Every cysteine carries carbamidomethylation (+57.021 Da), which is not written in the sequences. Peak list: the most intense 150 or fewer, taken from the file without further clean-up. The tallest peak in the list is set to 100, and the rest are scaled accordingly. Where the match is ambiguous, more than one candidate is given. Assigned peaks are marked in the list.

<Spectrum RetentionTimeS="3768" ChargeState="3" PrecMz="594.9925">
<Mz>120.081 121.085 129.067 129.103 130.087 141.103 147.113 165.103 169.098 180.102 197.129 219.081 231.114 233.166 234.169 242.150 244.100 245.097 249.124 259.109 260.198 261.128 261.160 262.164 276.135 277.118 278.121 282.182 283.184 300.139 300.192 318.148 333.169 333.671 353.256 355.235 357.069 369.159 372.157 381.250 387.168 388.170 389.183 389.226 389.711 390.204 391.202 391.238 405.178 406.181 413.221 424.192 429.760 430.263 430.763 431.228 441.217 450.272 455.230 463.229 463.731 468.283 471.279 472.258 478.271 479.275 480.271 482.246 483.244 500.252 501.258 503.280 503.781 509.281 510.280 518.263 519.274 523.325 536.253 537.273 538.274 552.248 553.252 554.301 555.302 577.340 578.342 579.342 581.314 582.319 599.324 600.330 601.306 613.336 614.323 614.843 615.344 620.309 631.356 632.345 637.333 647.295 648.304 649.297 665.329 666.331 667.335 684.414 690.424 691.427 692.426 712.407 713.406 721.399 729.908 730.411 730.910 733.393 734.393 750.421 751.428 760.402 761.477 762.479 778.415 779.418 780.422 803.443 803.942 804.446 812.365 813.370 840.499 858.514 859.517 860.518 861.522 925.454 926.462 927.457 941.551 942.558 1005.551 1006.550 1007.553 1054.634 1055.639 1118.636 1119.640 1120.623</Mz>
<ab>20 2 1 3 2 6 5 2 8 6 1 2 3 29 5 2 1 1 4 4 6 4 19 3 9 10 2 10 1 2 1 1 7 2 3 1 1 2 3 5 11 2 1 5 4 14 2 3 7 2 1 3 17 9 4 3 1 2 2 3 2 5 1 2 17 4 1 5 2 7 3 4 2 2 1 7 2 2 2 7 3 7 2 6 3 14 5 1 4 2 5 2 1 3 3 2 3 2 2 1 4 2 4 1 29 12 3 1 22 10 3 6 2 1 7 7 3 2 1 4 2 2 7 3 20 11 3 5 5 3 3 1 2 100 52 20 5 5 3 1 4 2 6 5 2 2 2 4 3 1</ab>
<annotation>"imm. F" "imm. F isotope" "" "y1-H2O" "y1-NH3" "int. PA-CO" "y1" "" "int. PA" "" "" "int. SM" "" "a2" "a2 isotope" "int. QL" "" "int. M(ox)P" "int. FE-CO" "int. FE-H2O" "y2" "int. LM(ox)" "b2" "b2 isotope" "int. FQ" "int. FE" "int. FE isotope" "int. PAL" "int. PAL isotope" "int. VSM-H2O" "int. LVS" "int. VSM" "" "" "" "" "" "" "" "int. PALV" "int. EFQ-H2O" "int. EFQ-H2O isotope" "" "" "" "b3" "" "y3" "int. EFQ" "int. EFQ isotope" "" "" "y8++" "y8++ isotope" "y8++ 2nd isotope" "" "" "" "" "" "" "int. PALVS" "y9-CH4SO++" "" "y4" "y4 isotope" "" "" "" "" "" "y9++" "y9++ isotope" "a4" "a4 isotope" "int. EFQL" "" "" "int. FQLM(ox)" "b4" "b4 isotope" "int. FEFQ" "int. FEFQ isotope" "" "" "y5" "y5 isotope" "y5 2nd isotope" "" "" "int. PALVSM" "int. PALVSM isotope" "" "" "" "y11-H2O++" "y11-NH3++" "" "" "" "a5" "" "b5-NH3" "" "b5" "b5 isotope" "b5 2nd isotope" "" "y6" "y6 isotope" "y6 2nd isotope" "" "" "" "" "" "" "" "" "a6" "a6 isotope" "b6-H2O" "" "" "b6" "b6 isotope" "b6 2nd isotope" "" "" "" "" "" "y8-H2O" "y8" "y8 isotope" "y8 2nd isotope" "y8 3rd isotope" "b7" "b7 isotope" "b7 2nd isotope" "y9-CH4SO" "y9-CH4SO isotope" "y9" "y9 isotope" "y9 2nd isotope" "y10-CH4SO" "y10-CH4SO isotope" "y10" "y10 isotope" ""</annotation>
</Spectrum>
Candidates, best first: {"IFEFQLM(ox)PALVSMLK": "confident"}
Modified residues: oxidation on M7
Mass error: +5.4 ppm
Organism: Homo sapiens

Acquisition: The specimen is from Homo sapiens. Enzymatic digestion was performed using trypsin. The technique used to fragment the peptides was HCD.